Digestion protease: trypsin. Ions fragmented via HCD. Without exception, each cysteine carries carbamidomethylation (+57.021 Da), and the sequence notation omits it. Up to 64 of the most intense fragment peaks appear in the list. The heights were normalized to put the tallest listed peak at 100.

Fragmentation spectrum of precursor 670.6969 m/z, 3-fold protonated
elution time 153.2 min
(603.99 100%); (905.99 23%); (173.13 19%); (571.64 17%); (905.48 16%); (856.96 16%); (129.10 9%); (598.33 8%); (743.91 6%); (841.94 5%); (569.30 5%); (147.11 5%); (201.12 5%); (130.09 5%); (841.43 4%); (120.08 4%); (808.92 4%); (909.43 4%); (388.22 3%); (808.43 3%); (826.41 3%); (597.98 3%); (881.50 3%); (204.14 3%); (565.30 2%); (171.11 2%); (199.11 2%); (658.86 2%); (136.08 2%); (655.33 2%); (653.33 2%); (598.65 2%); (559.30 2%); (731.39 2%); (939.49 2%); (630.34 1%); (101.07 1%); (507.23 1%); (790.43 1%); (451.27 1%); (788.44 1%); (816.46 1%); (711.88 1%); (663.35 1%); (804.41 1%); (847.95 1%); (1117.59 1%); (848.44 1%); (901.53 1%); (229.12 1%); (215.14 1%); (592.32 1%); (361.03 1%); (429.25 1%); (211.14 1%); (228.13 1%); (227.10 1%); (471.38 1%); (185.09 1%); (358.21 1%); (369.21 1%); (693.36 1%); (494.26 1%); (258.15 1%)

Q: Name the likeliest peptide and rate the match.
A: SIPPEGLAQSELMRLPSGK
Assignment confidence: 0.99
Competing matches: nothing close

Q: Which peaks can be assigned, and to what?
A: 101.07 = immonium Q, 129.10 = y1-H2O+, 130.09 = y1-NH3+, 147.11 = y1+, 173.13 = a2+, 201.12 = b2+, 204.14 = y2+, 388.22 = y4+, 451.27 = y8++, 494.26 = internal-PPEGL, 559.30 = y10++, 565.30 = internal-PPEGLA, 571.64 = y16+++, 603.99 = y17+++, 658.86 = y12++, 743.91 = y14++, 788.44 = y7+, 808.43 = y15++, 808.92 = y15++ iso1, 847.95 = y16-H2O++, 848.44 = y16-NH3++, 856.96 = y16++, 901.53 = y8+, 905.48 = y17++, 905.99 = y17++ iso1